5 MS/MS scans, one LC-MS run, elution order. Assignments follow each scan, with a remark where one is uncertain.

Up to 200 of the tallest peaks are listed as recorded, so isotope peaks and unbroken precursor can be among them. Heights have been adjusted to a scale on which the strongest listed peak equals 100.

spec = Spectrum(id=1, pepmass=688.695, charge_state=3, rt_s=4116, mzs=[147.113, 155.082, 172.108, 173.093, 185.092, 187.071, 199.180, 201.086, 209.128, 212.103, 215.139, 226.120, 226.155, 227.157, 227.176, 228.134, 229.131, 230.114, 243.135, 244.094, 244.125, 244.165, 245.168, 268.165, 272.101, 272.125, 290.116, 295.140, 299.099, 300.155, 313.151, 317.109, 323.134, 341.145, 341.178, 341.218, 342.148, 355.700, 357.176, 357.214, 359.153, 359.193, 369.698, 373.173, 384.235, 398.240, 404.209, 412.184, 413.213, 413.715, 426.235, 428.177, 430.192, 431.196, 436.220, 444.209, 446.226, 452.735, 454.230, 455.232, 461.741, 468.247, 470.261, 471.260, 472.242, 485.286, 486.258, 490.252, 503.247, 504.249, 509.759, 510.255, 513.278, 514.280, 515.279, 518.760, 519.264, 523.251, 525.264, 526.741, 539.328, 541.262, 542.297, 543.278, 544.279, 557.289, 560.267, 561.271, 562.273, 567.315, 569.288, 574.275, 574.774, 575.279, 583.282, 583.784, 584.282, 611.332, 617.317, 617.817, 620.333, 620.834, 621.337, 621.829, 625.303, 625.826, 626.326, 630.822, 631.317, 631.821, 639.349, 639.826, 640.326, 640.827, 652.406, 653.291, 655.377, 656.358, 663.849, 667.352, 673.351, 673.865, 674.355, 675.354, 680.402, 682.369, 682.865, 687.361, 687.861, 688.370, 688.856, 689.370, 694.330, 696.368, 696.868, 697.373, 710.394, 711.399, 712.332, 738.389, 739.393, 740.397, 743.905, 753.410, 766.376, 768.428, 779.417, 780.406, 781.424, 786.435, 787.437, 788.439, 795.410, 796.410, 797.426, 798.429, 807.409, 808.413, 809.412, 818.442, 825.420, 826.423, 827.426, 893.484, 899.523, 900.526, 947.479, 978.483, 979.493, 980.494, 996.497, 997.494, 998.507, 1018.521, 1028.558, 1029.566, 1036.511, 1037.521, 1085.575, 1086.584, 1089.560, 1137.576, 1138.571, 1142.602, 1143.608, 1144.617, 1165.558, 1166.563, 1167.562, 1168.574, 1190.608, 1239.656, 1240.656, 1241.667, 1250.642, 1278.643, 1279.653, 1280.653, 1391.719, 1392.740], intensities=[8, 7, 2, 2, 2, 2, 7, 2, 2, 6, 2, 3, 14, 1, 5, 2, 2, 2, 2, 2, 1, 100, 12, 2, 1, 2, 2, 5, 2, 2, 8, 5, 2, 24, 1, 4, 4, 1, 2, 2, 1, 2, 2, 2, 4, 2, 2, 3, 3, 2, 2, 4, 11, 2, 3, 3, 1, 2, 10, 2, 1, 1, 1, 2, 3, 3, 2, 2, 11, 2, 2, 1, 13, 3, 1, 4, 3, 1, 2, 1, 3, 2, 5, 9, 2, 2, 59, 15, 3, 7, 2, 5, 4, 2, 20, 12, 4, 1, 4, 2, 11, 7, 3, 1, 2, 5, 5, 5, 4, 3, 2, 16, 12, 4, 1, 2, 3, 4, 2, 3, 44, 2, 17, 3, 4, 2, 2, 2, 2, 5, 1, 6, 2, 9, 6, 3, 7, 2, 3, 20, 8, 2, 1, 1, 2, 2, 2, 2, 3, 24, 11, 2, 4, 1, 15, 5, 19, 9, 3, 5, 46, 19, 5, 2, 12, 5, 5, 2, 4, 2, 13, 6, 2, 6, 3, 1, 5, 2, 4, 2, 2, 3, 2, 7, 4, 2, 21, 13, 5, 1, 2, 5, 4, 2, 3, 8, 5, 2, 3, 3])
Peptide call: LNREPGASPGGELLLGGSDPK
Confidence: 99%
Assigned peaks: 147.113 (y(1)); 155.082 (int PG); 185.092 (int SP); 187.071 (int GE); 199.180 (int LL-28); 212.103 (int PGG); 215.139 (int EL-28); 226.120 (int PGA); 226.155 (y(2)-18); 227.157 (y(2)-18 M+1); 227.176 (int LL); 228.134 (b(2)); 243.135 (int EL); 244.094 (int GGE); 244.165 (y(2)); 245.168 (y(2) M+1); 272.125 (y(6)-17^2); 300.155 (int GEL); 313.151 (int PGAS); 317.109 (int GGSD); 341.145 (int PGGE); 341.178 (y(3)-18); 341.218 (int LLGG); 342.148 (int PGGE M+1); 357.176 (int GGEL); 359.193 (y(3)); 369.698 (b(7)^2); 384.235 (b(3)); 404.209 (b(8)-18^2); 413.213 (b(8)^2); 413.715 (b(8)^2 M+1); 446.226 (y(4)); 452.735 (b(9)-18^2); 454.230 (int PGGEL); 455.232 (int PGGEL M+1); 461.741 (b(9)^2); 485.286 (a(4)); 490.252 (b(10)^2); 503.247 (y(5)); 504.249 (y(5) M+1); 509.759 (b(11)-18^2); 513.278 (b(4)); 514.280 (b(4) M+1); 515.279 (b(4) M+2); 518.760 (b(11)^2); 519.264 (b(11)^2 M+1); 560.267 (y(6)); 561.271 (y(6) M+1); 562.273 (y(6) M+2); 567.315 (int PGGELL); 574.275 (b(12)-18^2); 574.774 (b(12)-18^2 M+1); 575.279 (b(12)-18^2 M+2); 583.282 (b(12)^2); 583.784 (b(12)^2 M+1); 584.282 (b(12)^2 M+2); 611.332 (y(13)-18^2); 620.333 (y(13)^2); 620.834 (y(13)^2 M+1); 621.337 (y(13)^2 M+2); 630.822 (b(13)-18^2); 639.826 (b(13)^2); 640.326 (b(13)^2 M+1); 640.827 (b(13)^2 M+2); 663.849 (y(14)^2); 667.352 (b(6)); 673.351 (y(7)); 674.355 (y(7) M+1); 675.354 (y(7) M+2); 696.368 (b(14)^2); 696.868 (b(14)^2 M+1); 697.373 (b(14)^2 M+2); 710.394 (a(7)); 711.399 (a(7) M+1); 738.389 (b(7)); 739.393 (b(7) M+1); 740.397 (b(7) M+2); 743.905 (b(15)-18^2); 768.428 (y(8)-18); 781.424 (b(16)^2); 786.435 (y(8)); 787.437 (y(8) M+1); 788.439 (y(8) M+2); 797.426 (a(8)); 798.429 (a(8) M+1); 807.409 (b(8)-18); 808.413 (b(8)-18 M+1); 809.412 (b(8)-18 M+2); 825.420 (b(8)); 826.423 (b(8) M+1); 827.426 (b(8) M+2); 899.523 (y(9)); 900.526 (y(9) M+1); 979.493 (b(10)); 980.494 (b(10) M+1); 1028.558 (y(10)); 1029.566 (y(10) M+1); 1036.511 (b(11)); 1037.521 (b(11) M+1); 1085.575 (y(11)); 1086.584 (y(11) M+1); 1142.602 (y(12)); 1143.608 (y(12) M+1); 1144.617 (y(12) M+2); 1165.558 (b(12)); 1166.563 (b(12) M+1); 1167.562 (b(12) M+2); 1168.574 (b(12) M+3); 1239.656 (y(13)); 1240.656 (y(13) M+1); 1241.667 (y(13) M+2); 1250.642 (a(13)); 1278.643 (b(13)); 1279.653 (b(13) M+1); 1280.653 (b(13) M+2); 1391.719 (b(14))

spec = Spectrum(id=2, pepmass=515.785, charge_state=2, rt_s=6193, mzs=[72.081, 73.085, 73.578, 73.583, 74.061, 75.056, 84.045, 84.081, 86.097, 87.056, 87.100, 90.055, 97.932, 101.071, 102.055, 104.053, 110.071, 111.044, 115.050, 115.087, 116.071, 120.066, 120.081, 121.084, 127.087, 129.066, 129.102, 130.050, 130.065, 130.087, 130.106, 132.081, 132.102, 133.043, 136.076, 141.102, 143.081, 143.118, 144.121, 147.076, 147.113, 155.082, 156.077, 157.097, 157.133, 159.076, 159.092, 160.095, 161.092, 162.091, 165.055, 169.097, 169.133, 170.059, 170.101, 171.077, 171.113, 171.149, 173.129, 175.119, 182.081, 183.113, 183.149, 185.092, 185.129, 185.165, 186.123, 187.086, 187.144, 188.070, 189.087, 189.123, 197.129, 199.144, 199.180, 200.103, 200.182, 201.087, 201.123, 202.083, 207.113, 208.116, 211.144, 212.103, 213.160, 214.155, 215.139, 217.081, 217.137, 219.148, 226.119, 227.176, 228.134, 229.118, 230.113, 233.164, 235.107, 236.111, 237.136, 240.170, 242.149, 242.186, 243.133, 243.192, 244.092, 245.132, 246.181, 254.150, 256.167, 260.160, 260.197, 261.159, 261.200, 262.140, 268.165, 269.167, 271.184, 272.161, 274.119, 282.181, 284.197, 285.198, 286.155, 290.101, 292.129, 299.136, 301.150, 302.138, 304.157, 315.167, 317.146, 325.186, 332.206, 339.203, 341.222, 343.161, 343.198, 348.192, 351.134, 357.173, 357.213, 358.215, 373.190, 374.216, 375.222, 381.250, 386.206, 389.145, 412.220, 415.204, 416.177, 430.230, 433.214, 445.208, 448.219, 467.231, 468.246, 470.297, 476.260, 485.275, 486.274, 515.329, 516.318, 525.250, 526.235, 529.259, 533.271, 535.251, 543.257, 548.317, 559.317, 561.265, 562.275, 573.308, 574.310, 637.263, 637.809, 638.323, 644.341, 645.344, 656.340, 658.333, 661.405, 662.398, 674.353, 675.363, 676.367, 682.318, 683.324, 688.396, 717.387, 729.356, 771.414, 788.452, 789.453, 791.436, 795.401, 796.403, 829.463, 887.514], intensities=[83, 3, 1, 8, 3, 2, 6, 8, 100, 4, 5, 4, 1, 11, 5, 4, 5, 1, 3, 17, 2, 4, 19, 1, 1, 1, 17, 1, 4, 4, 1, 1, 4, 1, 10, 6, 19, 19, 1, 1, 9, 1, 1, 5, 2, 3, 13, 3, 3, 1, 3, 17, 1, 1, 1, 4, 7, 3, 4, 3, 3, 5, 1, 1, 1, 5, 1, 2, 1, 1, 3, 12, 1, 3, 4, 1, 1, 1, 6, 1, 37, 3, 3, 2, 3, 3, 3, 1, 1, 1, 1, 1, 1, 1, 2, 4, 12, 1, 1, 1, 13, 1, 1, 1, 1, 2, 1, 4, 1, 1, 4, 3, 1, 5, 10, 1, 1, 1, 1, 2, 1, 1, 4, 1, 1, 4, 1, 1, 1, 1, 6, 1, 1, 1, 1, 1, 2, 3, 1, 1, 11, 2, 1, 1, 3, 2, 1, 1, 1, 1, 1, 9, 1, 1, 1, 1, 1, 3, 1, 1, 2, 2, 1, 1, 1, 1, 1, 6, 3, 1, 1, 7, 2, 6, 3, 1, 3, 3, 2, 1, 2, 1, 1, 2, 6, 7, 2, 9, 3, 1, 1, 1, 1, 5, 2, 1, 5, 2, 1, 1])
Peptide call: STQLMIPAVA
Confidence: 85%
Assigned peaks: 72.081 (immonium V); 73.085 (immonium V M+1); 74.061 (immonium T); 84.045 (immonium Q-17); 86.097 (immonium L/I); 87.100 (immonium L/I M+1); 90.055 (y(1)); 101.071 (immonium Q); 104.053 (immonium M); 161.092 (a(2)); 171.077 (b(2)-18); 171.113 (y(2)-18); 189.087 (b(2)); 189.123 (y(2)); 242.149 (y(3)-18); 260.160 (y(3)); 268.165 (int PAV); 269.167 (int PAV M+1); 282.181 (int IPA); 299.136 (b(3)-18); 317.146 (b(3)); 325.186 (int TQL-18); 339.203 (y(4)-18); 343.198 (int TQL); 357.213 (y(4)); 358.215 (int LMI); 373.190 (int QLM); 381.250 (int IPAV); 412.220 (b(4)-18); 430.230 (b(4)); 470.297 (y(5)); 486.274 (int QLMI); 533.271 (a(5)); 543.257 (b(5)-18); 561.265 (b(5)); 656.340 (b(6)-18); 674.353 (b(6))

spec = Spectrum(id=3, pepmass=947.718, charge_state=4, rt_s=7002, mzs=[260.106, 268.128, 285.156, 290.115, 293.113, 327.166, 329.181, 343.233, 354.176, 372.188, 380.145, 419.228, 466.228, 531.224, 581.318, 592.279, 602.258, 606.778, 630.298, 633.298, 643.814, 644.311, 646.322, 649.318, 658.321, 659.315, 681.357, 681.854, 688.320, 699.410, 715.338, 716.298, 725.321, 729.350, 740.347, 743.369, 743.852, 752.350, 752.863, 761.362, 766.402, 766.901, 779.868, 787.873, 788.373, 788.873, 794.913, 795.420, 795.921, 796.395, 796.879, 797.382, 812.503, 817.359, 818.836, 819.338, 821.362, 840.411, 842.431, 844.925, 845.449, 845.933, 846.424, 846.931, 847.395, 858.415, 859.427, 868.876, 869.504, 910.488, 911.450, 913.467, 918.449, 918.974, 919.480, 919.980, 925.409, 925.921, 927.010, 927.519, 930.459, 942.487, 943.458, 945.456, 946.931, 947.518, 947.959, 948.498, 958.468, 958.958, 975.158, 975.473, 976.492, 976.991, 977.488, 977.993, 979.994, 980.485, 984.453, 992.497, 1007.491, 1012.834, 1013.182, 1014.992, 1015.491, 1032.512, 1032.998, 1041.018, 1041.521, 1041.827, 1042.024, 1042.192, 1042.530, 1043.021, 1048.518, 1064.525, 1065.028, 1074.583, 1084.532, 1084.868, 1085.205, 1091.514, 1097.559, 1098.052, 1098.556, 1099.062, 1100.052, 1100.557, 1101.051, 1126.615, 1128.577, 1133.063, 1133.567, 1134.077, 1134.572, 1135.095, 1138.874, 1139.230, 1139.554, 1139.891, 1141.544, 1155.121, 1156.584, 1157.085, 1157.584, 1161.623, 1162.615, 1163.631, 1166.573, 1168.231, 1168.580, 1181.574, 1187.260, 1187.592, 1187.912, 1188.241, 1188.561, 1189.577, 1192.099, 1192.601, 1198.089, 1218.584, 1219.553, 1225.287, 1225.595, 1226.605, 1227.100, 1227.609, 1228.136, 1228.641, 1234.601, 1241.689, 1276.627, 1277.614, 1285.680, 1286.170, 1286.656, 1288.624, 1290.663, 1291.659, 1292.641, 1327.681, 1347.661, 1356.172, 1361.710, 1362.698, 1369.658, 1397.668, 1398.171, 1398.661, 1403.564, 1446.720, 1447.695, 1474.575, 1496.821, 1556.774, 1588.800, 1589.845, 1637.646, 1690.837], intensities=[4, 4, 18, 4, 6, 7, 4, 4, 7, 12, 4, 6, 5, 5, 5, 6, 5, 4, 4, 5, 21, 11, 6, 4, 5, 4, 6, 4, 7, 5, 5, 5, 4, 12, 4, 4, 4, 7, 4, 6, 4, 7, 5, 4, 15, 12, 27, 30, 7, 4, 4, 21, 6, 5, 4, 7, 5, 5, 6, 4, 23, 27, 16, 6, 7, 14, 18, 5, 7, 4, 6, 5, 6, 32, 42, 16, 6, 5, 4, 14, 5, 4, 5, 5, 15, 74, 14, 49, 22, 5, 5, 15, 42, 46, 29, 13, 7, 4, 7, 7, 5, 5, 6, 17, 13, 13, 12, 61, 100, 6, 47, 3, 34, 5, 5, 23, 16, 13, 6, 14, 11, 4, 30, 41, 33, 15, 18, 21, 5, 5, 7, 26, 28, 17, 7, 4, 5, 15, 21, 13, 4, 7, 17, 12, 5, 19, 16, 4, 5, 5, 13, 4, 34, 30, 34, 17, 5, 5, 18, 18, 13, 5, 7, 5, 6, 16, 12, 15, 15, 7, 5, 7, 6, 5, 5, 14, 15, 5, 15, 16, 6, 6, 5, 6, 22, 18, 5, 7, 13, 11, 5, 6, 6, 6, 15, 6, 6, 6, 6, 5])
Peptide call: LNGSYESLKGGQTGEALEDFTGGLAESFDLNKNVPK with an M+2 precursor
Confidence: 98%
Assigned peaks: 268.128 (b(3)-17); 285.156 (b(3)); 293.113 (int YE); 329.181 (int TGGL); 343.233 (y(3)); 354.176 (b(4)-18); 372.188 (b(4)); 380.145 (int SYE); 581.318 (y(10)^2); 659.315 (b(13)-18^2); 681.357 (y(12)^2); 681.854 (y(12)^2 M+1); 688.320 (b(14)-17^2); 699.410 (y(6)); 752.350 (b(15)-18^2); 761.362 (b(15)^2); 766.402 (y(14)^2); 766.901 (y(14)^2 M+1); 787.873 (b(16)-18^2); 788.373 (b(16)-17^2); 788.873 (b(16)-17^2 M+1); 794.913 (y(15)^2); 795.420 (y(15)^2 M+1); 795.921 (y(15)^2 M+2); 796.879 (b(16)^2); 797.382 (b(16)^2 M+1); 812.503 (y(7)); 845.449 (y(16)^2); 847.395 (b(8)-17); 910.488 (y(8)-17); 918.974 (y(17)^2); 919.480 (y(17)^2 M+1); 919.980 (y(17)^2 M+2); 927.519 (y(8)); 975.473 (b(19)^2); 976.492 (y(18)^2); 976.991 (y(18)^2 M+1); 977.488 (y(18)^2 M+2); 977.993 (y(18)^2 M+3); 992.497 (b(9)); 1032.512 (b(10)-17); 1041.018 (y(19)^2); 1041.521 (y(30)^3); 1074.583 (y(9)); 1084.532 (y(31)^3); 1084.868 (y(31)^3 M+1); 1085.205 (y(31)^3 M+2); 1097.559 (y(20)^2); 1098.052 (y(20)^2 M+1); 1098.556 (y(20)^2 M+2); 1099.062 (y(20)^2 M+3); 1133.063 (y(21)^2); 1133.567 (y(21)^2 M+1); 1134.077 (y(21)^2 M+2); 1134.572 (y(21)^2 M+3); 1138.874 (y(32)^3); 1161.623 (y(10)); 1181.574 (b(34)^3); 1234.601 (b(12)); 1276.627 (y(24)^2); 1290.663 (y(11)); 1291.659 (y(11) M+1); 1361.710 (y(12)); 1397.668 (y(27)^2); 1398.171 (y(27)^2 M+1); 1398.661 (y(27)^2 M+2); 1588.800 (y(15))

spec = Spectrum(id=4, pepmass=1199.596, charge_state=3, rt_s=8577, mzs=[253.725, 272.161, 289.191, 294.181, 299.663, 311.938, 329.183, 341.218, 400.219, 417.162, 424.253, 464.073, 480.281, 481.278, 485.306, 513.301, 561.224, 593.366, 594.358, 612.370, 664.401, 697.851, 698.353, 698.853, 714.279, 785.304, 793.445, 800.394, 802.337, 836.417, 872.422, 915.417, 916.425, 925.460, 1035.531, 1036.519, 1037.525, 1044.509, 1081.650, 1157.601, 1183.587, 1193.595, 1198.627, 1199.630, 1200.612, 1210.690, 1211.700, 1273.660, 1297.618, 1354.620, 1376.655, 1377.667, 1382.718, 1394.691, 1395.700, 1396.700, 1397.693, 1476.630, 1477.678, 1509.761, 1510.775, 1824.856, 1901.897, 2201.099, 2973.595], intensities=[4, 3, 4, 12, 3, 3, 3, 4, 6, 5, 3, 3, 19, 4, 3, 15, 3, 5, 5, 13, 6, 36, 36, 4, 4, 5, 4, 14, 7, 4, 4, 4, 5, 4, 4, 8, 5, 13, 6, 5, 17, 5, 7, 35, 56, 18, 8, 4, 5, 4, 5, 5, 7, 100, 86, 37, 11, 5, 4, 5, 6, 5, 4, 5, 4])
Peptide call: ASLQLVIDKLEGDSSDVDSDIPNFNEEAISVFK with an M+2 precursor
Confidence: 99%
Assigned peaks: 272.161 (b(3)); 294.181 (y(2)); 329.183 (int SLQ); 341.218 (int QLV); 400.219 (b(4)); 417.162 (int SDVD); 480.281 (y(4)); 485.306 (a(5)); 513.301 (b(5)); 593.366 (y(5)); 594.358 (b(6)-18); 612.370 (b(6)); 664.401 (y(6)); 697.851 (y(12)^2); 698.353 (y(12)^2 M+1); 698.853 (y(12)^2 M+2); 793.445 (y(7)); 836.417 (b(16)^2); 1036.519 (y(9)); 1037.525 (y(9) M+1); 1044.509 (b(20)^2); 1081.650 (b(10)); 1183.587 (y(10)); 1210.690 (b(11)); 1211.700 (b(11) M+1); 1297.618 (y(11)); 1394.691 (y(12)); 1395.700 (y(12) M+1); 1396.700 (y(12) M+2); 1397.693 (y(12) M+3); 1824.856 (y(16)); 2201.099 (b(21))

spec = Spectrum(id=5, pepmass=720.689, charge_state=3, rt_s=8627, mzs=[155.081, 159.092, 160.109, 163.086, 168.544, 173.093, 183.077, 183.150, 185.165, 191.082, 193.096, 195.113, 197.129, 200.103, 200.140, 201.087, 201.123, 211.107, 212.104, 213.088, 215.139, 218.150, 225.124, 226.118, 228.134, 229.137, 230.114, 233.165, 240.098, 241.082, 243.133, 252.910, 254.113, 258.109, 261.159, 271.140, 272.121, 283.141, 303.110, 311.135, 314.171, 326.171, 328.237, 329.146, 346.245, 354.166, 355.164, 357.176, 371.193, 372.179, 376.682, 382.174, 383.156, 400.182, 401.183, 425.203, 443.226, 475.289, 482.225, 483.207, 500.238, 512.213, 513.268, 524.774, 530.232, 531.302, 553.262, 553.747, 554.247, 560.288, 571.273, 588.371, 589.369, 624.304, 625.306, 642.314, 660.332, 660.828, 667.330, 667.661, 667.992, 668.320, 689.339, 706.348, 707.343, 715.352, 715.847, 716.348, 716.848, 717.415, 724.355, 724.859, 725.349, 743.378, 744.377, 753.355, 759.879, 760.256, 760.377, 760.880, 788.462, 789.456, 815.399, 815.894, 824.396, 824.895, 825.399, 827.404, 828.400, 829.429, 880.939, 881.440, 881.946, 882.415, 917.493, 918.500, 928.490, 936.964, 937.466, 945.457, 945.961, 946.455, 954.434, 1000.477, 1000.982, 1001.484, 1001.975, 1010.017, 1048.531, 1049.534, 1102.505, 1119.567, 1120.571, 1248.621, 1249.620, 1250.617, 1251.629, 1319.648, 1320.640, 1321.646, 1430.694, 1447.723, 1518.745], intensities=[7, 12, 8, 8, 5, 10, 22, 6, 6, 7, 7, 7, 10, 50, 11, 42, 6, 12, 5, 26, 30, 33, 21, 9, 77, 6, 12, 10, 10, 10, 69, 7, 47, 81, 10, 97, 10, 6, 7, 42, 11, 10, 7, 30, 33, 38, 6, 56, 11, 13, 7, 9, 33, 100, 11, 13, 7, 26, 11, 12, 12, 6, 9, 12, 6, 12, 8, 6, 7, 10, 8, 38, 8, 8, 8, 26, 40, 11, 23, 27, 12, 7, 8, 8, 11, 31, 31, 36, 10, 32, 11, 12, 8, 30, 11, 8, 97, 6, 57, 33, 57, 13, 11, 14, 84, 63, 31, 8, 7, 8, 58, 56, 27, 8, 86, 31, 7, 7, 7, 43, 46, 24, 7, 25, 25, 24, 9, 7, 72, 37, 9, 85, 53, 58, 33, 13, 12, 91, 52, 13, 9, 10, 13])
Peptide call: unidentified

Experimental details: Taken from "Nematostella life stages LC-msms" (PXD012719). Species: Nematostella vectensis. Digestion was done with trypsin. Peptides were fragmented with HCD and the spectra were recorded on Q Exactive.